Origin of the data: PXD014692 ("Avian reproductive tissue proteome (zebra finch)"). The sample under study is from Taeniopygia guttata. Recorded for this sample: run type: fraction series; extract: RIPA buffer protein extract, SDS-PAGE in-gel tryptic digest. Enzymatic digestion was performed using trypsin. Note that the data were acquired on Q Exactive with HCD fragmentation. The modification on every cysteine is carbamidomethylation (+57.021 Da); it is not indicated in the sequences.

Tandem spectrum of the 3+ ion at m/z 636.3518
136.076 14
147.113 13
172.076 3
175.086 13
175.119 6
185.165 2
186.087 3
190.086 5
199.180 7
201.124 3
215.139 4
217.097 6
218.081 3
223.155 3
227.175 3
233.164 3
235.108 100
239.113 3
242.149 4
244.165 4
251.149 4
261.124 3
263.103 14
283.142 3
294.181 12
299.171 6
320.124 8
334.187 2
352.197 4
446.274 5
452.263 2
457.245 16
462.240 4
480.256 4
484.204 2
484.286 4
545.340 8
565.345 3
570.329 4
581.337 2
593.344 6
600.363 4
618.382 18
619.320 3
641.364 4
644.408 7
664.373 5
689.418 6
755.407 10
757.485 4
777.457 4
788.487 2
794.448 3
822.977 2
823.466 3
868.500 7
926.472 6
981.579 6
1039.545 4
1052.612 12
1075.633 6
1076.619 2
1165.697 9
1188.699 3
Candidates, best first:
* DFGALTHLALINAIYFK [99%]
Elemental formula: C92H139N21O23
Calculated mass: 1906.0353 Da
Mass error: -0.9 ppm
Matched intensity: 63%
Bonds covered: 12 of 16
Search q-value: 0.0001
Protein: Serpin family I member 1 (SERPINI1, H0ZLE4)
Location: 189-205
Protein's organism: Taeniopygia guttata
Observed mass: 1906.034 Da
Residues whose order the peaks leave open: D1-F2, A4-H7
What each peak is: y1 +K = 147.113 | y2 +F = 294.181 | y3 +Y = 457.245 | y4 +I = 570.329 | y5 +A = 641.364 | y6 +N = 755.407 | y7 +I = 868.500 | y8 +L = 981.579 | y9 +A = 1052.612 | y10 +L = 1165.697 | y15^2+ = 822.977 | b2 +DF = 263.103 | b3 +G = 320.124 | b9 = 926.472 | a2 = 235.108 | int. NA = 186.087 | int. LI-CO = 199.180 | int. LT = 215.139 | int. HL-CO = 223.155 | int. LI = 227.175 | int. TH = 239.113 | int. GAL = 242.149 | int. HL = 251.149 | int. INA = 299.171 | int. LTH-H2O = 334.187 | int. LTH = 352.197 | imm(Y) = 136.076
Probably co-isolated: LRVDPVNFKLLGQCFLVVVATR (4+), giving y1 = 175.119 | y4 = 446.274 | b4 = 484.286 | y5 = 545.340 | b5 = 581.337 | y6 = 644.408 | b7 = 794.448